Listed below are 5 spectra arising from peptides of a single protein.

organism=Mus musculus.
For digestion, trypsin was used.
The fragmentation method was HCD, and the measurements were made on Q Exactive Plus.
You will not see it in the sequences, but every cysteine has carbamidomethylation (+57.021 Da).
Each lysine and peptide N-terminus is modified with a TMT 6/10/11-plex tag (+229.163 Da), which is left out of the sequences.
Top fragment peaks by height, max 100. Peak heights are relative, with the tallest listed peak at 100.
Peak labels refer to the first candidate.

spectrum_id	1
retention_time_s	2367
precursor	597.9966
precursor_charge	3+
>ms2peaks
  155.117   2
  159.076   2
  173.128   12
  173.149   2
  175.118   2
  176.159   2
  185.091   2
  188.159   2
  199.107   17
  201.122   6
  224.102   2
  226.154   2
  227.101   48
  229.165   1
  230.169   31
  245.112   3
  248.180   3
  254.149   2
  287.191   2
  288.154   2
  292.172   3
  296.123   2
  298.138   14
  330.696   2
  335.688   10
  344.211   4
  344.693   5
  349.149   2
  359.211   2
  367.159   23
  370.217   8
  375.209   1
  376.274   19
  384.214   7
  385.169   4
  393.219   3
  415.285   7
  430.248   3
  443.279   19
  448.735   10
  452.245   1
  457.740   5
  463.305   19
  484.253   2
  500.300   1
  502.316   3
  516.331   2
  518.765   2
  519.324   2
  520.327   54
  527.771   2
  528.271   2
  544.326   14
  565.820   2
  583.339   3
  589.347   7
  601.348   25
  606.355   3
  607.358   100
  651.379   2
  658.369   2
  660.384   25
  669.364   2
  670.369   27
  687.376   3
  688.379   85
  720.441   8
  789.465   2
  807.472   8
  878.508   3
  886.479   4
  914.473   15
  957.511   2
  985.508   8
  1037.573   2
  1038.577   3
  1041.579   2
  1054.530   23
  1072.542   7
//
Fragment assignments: y4 at 607.358, b6 at 688.379, y3 at 520.327, int PE at 227.101, tag ion at 230.169, b6-H2O at 670.369, b5 at 601.348, a6 at 660.384, b10-H2O at 1054.530, y1 at 376.274, y2 at 463.305, b3 at 443.279, int PE-CO at 199.107, b8 at 914.473, int PEA at 298.138, b4 at 544.326, int VT-CO at 173.128, y5 at 720.441, b9 at 985.508, y6 at 807.472, y4-H2O at 589.347, b10 at 1072.542, a3 at 415.285, int VT at 201.122, int SPEA at 385.169, a8 at 886.479, b2 at 344.211, b5-H2O at 583.339, y7 at 878.508, y3-H2O at 502.316, int SIS at 288.154, a4 at 516.331, a9 at 957.511, int TG at 159.076, int SP at 185.091, y6-H2O at 789.465, b1 at 287.191
Top candidate: GGVTGSPEASISGSK
How sure: 99%

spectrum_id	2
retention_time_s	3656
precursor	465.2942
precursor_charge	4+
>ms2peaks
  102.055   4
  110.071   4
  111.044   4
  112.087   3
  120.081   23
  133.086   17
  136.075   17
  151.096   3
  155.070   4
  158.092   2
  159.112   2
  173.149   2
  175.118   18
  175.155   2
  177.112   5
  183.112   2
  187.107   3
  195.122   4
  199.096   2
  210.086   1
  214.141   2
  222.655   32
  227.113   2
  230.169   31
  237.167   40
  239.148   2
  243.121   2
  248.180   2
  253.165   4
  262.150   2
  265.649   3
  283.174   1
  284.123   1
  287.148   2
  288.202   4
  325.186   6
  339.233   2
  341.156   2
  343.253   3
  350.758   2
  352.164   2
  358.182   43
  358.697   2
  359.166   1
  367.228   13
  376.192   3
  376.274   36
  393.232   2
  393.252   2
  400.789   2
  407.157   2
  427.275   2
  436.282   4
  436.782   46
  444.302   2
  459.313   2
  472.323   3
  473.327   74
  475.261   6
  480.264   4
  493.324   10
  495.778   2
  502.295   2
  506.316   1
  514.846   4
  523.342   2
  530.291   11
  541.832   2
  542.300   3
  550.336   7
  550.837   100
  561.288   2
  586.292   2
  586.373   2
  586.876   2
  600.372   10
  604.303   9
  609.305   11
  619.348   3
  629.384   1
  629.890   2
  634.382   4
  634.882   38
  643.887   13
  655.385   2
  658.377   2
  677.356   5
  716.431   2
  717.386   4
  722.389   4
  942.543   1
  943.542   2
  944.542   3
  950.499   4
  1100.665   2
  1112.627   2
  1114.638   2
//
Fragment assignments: b6^2+ at 550.837, y2 at 473.327, b4^2+ at 436.782, y2^2+ at 237.167, b8-H2O^2+ at 634.882, y1 at 376.274, tag ion at 230.169, b8^2+ at 643.887, b5^2+ at 493.324, b7^2+ at 600.372, int VS at 187.107, b1 at 343.253, b2^2+ at 350.758, int VS-CO at 159.112, b6-H2O^2+ at 541.832, b6 at 1100.665
Top candidate: IKGDIDVSVPK
How sure: 99%

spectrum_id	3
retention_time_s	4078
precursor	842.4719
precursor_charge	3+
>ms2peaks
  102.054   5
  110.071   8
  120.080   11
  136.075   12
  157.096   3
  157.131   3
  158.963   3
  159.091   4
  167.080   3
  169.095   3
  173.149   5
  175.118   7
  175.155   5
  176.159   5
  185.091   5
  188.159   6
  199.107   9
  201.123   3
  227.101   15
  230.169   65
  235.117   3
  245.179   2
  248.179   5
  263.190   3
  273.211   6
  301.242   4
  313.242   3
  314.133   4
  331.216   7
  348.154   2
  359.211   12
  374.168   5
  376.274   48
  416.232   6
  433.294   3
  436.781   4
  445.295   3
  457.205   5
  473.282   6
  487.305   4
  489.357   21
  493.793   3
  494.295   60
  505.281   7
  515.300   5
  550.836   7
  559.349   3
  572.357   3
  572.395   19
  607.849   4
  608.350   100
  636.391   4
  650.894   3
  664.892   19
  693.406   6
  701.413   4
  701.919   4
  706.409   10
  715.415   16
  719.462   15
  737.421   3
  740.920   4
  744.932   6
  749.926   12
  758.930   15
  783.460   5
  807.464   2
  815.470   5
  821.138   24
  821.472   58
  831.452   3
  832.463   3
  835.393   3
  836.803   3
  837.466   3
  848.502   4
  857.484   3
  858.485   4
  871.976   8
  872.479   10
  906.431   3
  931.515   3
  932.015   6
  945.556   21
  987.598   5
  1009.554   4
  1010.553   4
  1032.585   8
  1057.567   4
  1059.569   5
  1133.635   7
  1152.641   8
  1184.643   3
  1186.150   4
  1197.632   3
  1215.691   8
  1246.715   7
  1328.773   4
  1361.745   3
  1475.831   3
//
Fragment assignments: b7^2+ at 608.350, tag ion at 230.169, b5^2+ at 494.295, precursor-CH4SO^3+ M+1 at 821.472, y1 at 376.274, precursor-CH4SO^3+ at 821.138, y6-CH4SO at 945.556, y2 at 489.357, b8^2+ at 664.892, y3-CH4SO at 572.395, b9^2+ at 715.415, b10^2+ at 758.930, y4-CH4SO at 719.462, int PE at 227.101, b1 at 359.211, b10-H2O^2+ at 749.926, F immonium at 120.080, b9-H2O^2+ at 706.409, b12^2+ M+1 at 872.479, int PE-CO at 199.107, b7 at 1215.691, b12^2+ at 871.976, y7-CH4SO at 1032.585, a1 at 331.216, y9-CH4SO at 1246.715, b6^2+ at 550.836, y6^2+ at 505.281, y8-CH4SO at 1133.635, y6-CH4SO^2+ at 473.282, b2 at 416.232, int PEF at 374.168, E immonium at 102.054, int SP at 185.091, b3 at 515.300, y4 at 783.460, y5-CH4SO at 848.502, y6 M+1 at 1010.553, y3 at 636.391, b8 at 1328.773, y6 at 1009.554, a3 at 487.305, int SPE at 314.133, b4^2+ at 436.781, int VKD at 572.357, int GV at 157.096, precursor-NH3^3+ at 836.803, y8 at 1197.632, y10-CH4SO at 1361.745, int SP-H2O at 167.080, b11^2+ at 807.464, y2^2+ at 245.179
Top candidate: EGVKDIDITSPEFM[+15.9949]IK
How sure: 99%

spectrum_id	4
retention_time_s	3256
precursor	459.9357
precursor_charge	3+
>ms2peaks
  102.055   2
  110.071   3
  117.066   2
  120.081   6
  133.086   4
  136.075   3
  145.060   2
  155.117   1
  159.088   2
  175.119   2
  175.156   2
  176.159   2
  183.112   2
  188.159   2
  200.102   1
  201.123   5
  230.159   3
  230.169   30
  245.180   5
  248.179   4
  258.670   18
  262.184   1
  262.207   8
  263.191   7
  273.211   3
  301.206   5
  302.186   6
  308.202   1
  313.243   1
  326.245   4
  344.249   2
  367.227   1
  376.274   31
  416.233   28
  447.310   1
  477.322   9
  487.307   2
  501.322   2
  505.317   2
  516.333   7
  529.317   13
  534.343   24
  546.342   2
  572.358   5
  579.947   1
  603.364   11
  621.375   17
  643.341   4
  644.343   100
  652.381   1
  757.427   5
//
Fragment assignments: b4 at 644.343, y1 at 376.274, tag ion at 230.169, b2 at 416.233, y3 at 534.343, y3-H2O^2+ at 258.670, y4 at 621.375, b3 at 529.317, y4-H2O at 603.364, y2 at 477.322, y3-H2O at 516.333, y4-H2O^2+ at 302.186, b1 at 301.206, b5 at 757.427, int IS at 201.123, y2-H2O^2+ at 230.159, a1 at 273.211, int SG at 145.060, a3 at 501.322, int SG-CO at 117.066, int IS-H2O at 183.112
Top candidate: ADLDISGTK
How sure: 99%

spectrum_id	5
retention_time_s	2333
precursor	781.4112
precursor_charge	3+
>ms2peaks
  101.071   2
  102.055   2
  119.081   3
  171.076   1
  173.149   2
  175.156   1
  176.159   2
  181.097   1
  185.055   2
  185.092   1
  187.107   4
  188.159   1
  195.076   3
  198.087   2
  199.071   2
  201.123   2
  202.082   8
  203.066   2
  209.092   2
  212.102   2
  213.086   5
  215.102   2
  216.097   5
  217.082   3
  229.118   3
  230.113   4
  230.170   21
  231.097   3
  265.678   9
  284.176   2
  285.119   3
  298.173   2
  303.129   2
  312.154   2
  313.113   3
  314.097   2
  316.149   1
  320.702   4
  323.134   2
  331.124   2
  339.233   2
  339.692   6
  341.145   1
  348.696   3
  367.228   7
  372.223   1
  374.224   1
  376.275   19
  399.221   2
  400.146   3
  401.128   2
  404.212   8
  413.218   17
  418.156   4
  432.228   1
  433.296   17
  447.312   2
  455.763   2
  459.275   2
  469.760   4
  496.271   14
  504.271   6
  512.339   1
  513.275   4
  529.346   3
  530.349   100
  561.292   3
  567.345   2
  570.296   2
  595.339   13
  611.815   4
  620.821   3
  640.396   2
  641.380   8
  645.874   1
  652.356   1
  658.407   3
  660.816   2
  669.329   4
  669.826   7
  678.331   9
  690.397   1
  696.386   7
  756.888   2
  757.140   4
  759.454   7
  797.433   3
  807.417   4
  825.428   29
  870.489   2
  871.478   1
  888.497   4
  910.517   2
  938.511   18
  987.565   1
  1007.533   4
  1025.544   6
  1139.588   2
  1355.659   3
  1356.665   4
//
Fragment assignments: y3 at 530.349, b5 at 825.428, tag ion at 230.170, y1 at 376.275, b6 at 938.511, y2 at 433.296, b5^2+ at 413.218, b2 at 496.271, b3 at 595.339, b10^2+ at 678.331, y3^2+ at 265.678, int SN at 202.082, b5-H2O^2+ at 404.212, y4-NH3 at 641.380, b4 at 696.386, b1 at 367.228, b10-NH3^2+ at 669.826, y5 at 759.454, b7-H2O^2+ at 504.271, b7 at 1025.544, b4-H2O^2+ at 339.692, int NT at 216.097, int TE-H2O at 213.086, b6^2+ at 469.760, b10-H2O^2+ at 669.329, int TQ at 230.113, int SNTD at 418.156, b7^2+ at 513.275, y6 at 888.497, b5-H2O at 807.417, int DV-CO at 187.107, b7-H2O at 1007.533, b10 M+1 at 1356.665, b9-H2O^2+ at 611.815, b10 at 1355.659, a5 at 797.433, b9^2+ at 620.821, int TE at 231.097, y4 at 658.407, b8-H2O^2+ at 561.292, int EV at 229.118, int TD at 217.082, b4^2+ at 348.696, int SNT-H2O at 285.119, int NTD-H2O at 313.113, int NTD at 331.124, b8 at 1139.588, int SNT at 303.129, a6 at 910.517, int NT-H2O at 198.087, int VT at 201.123, int TD-H2O at 199.071, Q immonium at 101.071, b3^2+ at 298.173, E immonium at 102.055, int DV at 215.102, y4-H2O at 640.396, int TQ-H2O at 212.102, b8^2+ at 570.296, a1 at 339.233, a3 at 567.345, y6-H2O at 870.489, y7 at 987.565, int TDV at 316.149, y3-H2O at 512.339, y6-NH3 at 871.478
Top candidate: HEVTEISNTDVETQPGK
How sure: 99%

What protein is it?
AHNAK nucleoprotein (Ahnak, E9Q616).